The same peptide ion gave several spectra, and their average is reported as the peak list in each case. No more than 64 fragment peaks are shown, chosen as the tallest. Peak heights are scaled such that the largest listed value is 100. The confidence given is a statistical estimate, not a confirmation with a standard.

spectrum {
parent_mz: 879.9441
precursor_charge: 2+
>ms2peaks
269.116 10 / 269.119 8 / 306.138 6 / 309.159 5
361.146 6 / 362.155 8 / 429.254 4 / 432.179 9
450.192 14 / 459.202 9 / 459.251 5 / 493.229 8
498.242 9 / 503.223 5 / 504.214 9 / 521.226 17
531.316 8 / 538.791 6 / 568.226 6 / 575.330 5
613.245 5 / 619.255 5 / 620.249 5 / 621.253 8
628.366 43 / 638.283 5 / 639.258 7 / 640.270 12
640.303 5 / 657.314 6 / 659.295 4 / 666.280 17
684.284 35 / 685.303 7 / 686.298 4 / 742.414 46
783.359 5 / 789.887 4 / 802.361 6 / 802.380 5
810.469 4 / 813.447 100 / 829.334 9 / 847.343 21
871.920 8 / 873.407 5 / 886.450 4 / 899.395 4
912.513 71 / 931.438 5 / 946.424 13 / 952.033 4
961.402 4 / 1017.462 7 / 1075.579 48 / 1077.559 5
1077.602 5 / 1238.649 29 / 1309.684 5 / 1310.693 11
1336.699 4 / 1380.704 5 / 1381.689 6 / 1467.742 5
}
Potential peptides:
1. GAYSAAYYVANPATLAR | firm
Modifications: none | Matched intensity: 69% | Bond coverage: 10 of 16 | Residues whose order the peaks leave open: G1-Y3, A13-R17
Peaks accounted for: 306.138 -> internal AAY; 361.146 -> b4-H2O; 432.179 -> b5-H2O; 450.192 -> b5; 493.229 -> a6; 503.223 -> b6-H2O; 521.226 -> b6; 531.316 -> y5; 628.366 -> y6; 666.280 -> b7-H2O; 684.284 -> b7; 742.414 -> y7; 813.447 -> y8; 829.334 -> b8-H2O; 847.343 -> b8; 912.513 -> y9; 946.424 -> b9; 1017.462 -> b10; 1075.579 -> y10; 1238.649 -> y11; 1309.684 -> y12; 1380.704 -> y13; 1381.689 -> y13 13C; 1467.742 -> y14

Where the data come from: Origin (species): Zea mays. The method of fragmentation was CID.